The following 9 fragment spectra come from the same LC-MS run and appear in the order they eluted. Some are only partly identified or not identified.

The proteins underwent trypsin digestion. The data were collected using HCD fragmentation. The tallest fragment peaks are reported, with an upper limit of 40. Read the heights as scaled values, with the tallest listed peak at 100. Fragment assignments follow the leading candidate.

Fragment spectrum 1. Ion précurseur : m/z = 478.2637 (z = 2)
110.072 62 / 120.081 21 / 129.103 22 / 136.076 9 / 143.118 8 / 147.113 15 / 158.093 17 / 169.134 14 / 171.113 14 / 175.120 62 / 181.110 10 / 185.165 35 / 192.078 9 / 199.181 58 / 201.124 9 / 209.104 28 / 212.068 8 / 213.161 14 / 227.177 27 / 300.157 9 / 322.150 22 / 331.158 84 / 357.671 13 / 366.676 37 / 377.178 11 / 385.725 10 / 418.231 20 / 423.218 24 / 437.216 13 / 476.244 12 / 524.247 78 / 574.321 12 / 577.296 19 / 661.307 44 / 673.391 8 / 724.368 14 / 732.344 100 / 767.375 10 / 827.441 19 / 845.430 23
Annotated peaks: y1 +K = 147.113; y4 +PSS = 418.231; y6 +GV = 574.321; y7 +V = 673.391; y8^2 +P = 385.725; y1-H2O = 129.103; a2 = 158.093
Interpretation: NAPVGVPSSK (0.90)
Chemical formula: C41H70N12O14
Neutral mass: 954.513 Da

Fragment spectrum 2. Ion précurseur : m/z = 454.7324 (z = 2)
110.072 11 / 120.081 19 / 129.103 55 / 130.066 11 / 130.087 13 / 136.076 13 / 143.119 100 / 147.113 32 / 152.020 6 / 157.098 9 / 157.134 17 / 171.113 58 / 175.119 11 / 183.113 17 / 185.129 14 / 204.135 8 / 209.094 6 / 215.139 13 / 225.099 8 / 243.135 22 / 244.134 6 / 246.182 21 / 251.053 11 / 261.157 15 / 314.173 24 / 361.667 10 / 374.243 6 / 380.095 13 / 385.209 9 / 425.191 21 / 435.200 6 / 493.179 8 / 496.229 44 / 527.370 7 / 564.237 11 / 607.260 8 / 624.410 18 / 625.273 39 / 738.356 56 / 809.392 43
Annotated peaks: -
Interpretation: unassigned
Neutral mass: 907.450 Da

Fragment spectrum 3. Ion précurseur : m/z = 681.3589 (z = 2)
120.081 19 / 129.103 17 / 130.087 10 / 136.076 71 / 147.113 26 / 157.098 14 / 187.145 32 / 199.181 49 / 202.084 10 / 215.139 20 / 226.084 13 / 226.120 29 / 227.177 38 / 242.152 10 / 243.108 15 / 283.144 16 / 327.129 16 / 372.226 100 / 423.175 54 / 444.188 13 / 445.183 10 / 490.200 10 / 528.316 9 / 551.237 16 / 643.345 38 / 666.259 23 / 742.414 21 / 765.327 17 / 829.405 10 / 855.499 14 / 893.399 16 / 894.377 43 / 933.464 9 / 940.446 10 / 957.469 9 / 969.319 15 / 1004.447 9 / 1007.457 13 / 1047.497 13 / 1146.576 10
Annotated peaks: y1 +K = 147.113; y12 = 1146.576; b6 = 528.316; b11 = 1047.497; y1-H2O = 129.103; y1-NH3 = 130.087
Interpretation: KSVAAASGM[Oxidation]LDAPK (0.55) or other (0.45)
Neutral mass: 1360.703 Da

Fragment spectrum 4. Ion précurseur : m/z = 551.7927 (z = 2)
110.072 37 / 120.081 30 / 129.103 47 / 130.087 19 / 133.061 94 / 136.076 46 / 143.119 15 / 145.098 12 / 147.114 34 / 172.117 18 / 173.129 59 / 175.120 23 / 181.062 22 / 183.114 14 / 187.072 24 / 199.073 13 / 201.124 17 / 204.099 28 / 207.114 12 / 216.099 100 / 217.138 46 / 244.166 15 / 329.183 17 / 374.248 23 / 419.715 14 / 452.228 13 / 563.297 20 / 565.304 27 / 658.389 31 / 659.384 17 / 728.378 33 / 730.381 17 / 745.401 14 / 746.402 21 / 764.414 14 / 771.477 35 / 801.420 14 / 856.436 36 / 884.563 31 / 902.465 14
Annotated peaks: y1 +K = 147.114; y6 = 730.381; y7 +A = 801.420; y8 +T = 902.465; b2 +SL = 201.124; y1-H2O = 129.103; y1-NH3 = 130.087; b2-H2O = 183.114; a2 = 173.129; immonium Y = 136.076
Interpretation: SLTAYGISYK (0.85) or other (0.15)
Chemical formula: C51H79N11O16
Neutral mass: 1101.571 Da

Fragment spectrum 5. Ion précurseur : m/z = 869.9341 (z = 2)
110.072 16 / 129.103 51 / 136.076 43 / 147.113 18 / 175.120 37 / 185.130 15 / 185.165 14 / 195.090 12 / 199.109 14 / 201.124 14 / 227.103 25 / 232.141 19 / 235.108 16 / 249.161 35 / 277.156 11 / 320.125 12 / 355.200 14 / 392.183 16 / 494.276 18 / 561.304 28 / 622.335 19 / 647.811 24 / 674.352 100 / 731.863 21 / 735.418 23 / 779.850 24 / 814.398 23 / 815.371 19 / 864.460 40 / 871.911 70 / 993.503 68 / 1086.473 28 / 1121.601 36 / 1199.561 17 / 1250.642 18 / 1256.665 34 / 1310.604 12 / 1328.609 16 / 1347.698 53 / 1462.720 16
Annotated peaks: y1 +R = 175.120; y2 +G = 232.141; y4 +YV = 494.276; y5 +Q = 622.335; y6 +L = 735.418; y7 +E = 864.460; y8 +E = 993.503; y9 +K = 1121.601; y9^2 = 561.304; y10 +E = 1250.642; y11 +P = 1347.698; y11^2 = 674.352; y12 +D = 1462.720; y12^2 = 731.863; b2 +LY = 277.156; b3 +D = 392.183; a2 = 249.161; internal PE-CO = 199.109; internal PE = 227.103; internal PEK = 355.200; immonium Y = 136.076
Interpretation: LYDPEKEELQYVGR (0.99)
Chemical formula: C78H119N19O26
Neutral mass: 1737.854 Da

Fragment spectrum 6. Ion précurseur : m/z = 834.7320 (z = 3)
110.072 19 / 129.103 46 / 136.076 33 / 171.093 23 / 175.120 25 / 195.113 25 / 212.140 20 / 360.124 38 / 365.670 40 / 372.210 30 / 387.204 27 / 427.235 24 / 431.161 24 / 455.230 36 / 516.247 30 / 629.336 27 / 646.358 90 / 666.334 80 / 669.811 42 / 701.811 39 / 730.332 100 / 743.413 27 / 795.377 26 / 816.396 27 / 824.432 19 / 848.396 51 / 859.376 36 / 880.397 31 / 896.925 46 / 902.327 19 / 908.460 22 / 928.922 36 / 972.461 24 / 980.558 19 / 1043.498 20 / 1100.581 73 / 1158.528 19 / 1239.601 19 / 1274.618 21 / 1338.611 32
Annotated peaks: -
Interpretation: no peptide assigned
Neutral mass: 2501.174 Da

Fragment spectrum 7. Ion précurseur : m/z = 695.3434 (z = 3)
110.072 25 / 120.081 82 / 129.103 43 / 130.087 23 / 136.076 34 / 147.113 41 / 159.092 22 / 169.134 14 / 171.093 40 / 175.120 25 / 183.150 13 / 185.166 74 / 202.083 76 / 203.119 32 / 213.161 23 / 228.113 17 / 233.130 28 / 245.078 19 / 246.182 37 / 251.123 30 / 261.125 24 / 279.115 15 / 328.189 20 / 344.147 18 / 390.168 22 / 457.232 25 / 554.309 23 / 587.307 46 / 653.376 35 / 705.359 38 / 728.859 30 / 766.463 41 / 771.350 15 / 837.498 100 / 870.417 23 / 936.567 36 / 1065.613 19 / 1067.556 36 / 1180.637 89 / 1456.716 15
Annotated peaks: y1 +K = 147.113; y2 +V = 246.182; y13^2 = 705.359; b2 +FM = 279.115; y1-H2O = 129.103; y1-NH3 = 130.087; a2 = 251.123; immonium H = 110.072; immonium F = 120.081
Interpretation: FMAEPVPPHDDFIDGVAVK (0.60) or other (0.40)
Neutral mass: 2083.008 Da

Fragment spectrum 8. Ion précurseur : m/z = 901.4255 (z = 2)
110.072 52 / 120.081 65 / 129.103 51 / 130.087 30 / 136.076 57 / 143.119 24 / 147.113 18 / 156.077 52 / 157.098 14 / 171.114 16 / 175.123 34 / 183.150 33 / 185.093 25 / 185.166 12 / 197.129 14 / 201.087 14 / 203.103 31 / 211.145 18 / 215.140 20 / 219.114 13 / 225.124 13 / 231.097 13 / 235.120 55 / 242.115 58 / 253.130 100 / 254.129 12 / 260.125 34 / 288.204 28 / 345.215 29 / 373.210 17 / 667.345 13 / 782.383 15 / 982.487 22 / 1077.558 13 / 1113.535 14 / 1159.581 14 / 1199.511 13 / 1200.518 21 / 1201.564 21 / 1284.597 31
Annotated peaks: y9 = 1113.535; y11 +GN = 1284.597; b2 +FA = 219.114; immonium F = 120.081
Interpretation: FAGELGNM[Oxidation]SIDEFISR (0.50) or other (0.50)
Neutral mass: 1800.836 Da

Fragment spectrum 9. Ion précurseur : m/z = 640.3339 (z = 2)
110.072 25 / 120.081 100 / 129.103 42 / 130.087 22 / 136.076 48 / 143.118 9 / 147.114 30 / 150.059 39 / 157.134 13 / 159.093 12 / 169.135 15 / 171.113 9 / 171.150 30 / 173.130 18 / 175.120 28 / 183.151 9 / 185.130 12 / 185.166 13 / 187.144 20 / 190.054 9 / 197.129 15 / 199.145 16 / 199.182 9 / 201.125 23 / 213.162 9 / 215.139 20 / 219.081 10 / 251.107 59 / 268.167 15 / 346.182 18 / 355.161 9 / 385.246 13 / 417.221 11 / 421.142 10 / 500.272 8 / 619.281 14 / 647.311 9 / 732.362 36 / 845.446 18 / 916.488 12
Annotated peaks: -
Interpretation: no peptide assigned
Neutral mass: 1278.653 Da